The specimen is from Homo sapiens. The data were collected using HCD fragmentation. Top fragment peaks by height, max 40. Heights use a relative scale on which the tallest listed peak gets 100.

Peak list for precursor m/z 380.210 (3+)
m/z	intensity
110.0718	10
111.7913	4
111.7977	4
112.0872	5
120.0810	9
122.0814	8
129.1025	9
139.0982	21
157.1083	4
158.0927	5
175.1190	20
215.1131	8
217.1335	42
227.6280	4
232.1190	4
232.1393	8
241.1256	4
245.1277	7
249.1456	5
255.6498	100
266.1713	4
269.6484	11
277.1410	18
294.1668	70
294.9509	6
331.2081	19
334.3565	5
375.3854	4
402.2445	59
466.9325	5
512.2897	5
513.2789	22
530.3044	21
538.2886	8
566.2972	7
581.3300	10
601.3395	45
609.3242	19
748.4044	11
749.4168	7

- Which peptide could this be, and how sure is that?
  * RHPFAQAVGR (0.99)

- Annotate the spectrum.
  110.0718 -> H immonium; 112.0872 -> R-NH3 immonium; 120.0810 -> F immonium; 157.1083 -> y1-H2O; 158.0927 -> y1-NH3; 175.1190 -> y1; 215.1131 -> y2-NH3; 217.1335 -> PF-CO internal; 232.1393 -> y2; 245.1277 -> PF internal; 266.1713 -> a2; 269.6484 -> b4++; 277.1410 -> b2-NH3; 294.1668 -> b2; 331.2081 -> y3; 402.2445 -> y4; 513.2789 -> y5-NH3; 530.3044 -> y5; 538.2886 -> b4; 581.3300 -> a5; 601.3395 -> y6; 609.3242 -> b5; 748.4044 -> y7

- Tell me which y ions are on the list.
  y1, y2, y3, y4, y5, y6 and y7.

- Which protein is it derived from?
  Isocitrate dehydrogenase [NAD] subunit beta, mitochondrial (IDH3B, O43837), residues 308 to 317.

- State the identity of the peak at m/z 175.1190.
  Ion y1 is the peak at m/z 175.1190: the last residue (R), charge 1+.

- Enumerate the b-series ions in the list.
  b2, b4 and b5.